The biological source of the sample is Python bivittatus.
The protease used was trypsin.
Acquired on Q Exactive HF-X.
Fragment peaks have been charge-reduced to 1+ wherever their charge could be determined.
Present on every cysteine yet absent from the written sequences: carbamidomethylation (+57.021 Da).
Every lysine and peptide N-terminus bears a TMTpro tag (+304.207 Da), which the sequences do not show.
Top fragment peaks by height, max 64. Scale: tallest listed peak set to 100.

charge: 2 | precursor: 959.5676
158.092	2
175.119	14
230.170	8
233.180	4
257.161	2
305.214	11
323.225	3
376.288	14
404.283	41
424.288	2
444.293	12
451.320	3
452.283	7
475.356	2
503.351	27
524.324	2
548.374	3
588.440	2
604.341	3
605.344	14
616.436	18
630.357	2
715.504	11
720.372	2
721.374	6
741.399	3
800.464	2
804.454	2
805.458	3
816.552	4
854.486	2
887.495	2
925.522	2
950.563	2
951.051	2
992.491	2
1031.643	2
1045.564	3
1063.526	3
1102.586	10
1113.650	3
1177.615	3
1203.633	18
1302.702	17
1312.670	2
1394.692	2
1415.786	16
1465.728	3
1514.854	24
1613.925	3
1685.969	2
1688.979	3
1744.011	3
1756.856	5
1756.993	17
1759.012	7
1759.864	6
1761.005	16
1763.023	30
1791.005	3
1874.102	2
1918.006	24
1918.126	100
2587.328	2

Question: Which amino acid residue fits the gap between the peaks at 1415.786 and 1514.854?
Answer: Observed difference: 99.068. Matching residue: valine (V). Residue mass: 99.068.

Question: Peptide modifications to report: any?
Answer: No reportable modification.

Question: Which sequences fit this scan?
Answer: VVIVTGGTSGIGEGIVR (0.99)

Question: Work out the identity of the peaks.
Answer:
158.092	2 [y1-NH3]
175.119	14 [y1]
230.170	8 [unknown]
233.180	4 [unknown]
257.161	2 [y2-NH3]
305.214	11 [whole tag]
323.225	3 [unknown]
376.288	14 [a1]
404.283	41 [b1]
424.288	2 [unknown]
444.293	12 [y4]
451.320	3 [unknown]
452.283	7 [unknown]
475.356	2 [a2]
503.351	27 [b2]
524.324	2 [unknown]
548.374	3 [unknown]
588.440	2 [a3]
604.341	3 [unknown]
605.344	14 [unknown]
616.436	18 [b3]
630.357	2 [y6]
715.504	11 [b4]
720.372	2 [unknown]
721.374	6 [unknown]
741.399	3 [unknown]
800.464	2 [y8]
804.454	2 [unknown]
805.458	3 [unknown]
816.552	4 [b5]
854.486	2 [unknown]
887.495	2 [y9]
925.522	2 [unknown]
950.563	2 [prec-H2O^2+]
951.051	2 [prec-NH3^2+]
992.491	2 [unknown]
1031.643	2 [b8]
1045.564	3 [y11]
1063.526	3 [unknown]
1102.586	10 [y12]
1113.650	3 [unknown]
1177.615	3 [unknown]
1203.633	18 [y13]
1302.702	17 [y14]
1312.670	2 [unknown]
1394.692	2 [unknown]
1415.786	16 [y15]
1465.728	3 [unknown]
1514.854	24 [y16]
1613.925	3 [unknown]
1685.969	2 [unknown]
1688.979	3 [unknown]
1744.011	3 [b16]
1756.856	5 [unknown]
1756.993	17 [unknown]
1759.012	7 [unknown]
1759.864	6 [unknown]
1761.005	16 [unknown]
1763.023	30 [unknown]
1791.005	3 [unknown]
1874.102	2 [unknown]
1918.006	24 [unknown]
1918.126	100 [prec]
2587.328	2 [unknown]

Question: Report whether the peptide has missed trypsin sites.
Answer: The peptide contains none.

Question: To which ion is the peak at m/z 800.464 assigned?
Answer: The peak at m/z 800.464 is y8: the last 8 residues (GIGEGIVR), charge 1+.

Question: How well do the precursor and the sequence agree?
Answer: The expected m/z is 959.5683, making the error -0.7 ppm.